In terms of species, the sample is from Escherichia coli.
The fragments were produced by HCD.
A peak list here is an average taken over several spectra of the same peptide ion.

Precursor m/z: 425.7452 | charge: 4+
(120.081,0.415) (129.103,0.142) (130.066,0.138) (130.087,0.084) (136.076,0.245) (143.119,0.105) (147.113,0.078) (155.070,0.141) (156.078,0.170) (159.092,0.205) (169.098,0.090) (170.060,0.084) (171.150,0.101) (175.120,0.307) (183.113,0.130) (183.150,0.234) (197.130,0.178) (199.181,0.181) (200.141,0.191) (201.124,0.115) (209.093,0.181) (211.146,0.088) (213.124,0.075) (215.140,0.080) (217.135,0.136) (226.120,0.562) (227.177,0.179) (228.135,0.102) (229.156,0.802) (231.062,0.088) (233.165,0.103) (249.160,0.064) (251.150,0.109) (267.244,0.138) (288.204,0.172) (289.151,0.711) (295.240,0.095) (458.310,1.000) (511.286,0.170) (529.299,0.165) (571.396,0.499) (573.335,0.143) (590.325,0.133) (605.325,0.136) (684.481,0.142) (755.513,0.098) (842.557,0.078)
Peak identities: [(169.098, "b2-NH3"), (175.120, "y1"), (288.204, "y2"), (458.310, "y4"), (511.286, "b5-H2O"), (529.299, "b5"), (571.396, "y5"), (684.481, "y6"), (755.513, "y7"), (842.557, "y8")]
Sequence: KGELTVDDSAIIGIIR, 99%
Modifications: none
Molecular formula: C74H130N20O25
Order not fixed by the main ion series: K1-T5, V6-D8, G13-I14